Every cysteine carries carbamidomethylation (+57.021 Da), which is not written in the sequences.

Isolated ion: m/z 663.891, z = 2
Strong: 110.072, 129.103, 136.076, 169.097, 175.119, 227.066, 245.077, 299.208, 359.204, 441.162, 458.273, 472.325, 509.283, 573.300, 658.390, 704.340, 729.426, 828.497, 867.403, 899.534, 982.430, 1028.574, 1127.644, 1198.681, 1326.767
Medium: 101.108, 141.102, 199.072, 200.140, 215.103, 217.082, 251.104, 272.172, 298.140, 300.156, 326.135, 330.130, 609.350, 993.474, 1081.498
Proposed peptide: KAVEAVAADLIAR (99%)
Modifications: none
Calculated monoisotopic mass: 1325.7667 Da
Backbone bonds with an ion: 9 of 12
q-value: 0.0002
Residues the ladder does not order: A8-D9, L10-A12
Labelled peaks: a1 101.108; y1 175.119; b2 200.140; b3 299.208; internal AVE 300.156; y4 472.325; y6 658.390; y7 729.426; y8 828.497; y9 899.534; y10 1028.574; y11 1127.644; y12 1198.681; prec 1326.767

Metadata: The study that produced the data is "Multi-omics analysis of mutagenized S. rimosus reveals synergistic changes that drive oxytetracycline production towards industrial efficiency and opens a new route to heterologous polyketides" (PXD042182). The sample analysed here came from Streptomyces rimosus subsp. rimosus. Sample details: material: cells. The peptides come from proteins digested with trypsin. These spectra were measured on Q Exactive HF. Fragment m/z values are singly charged equivalents where a charge could be assigned, and as recorded otherwise.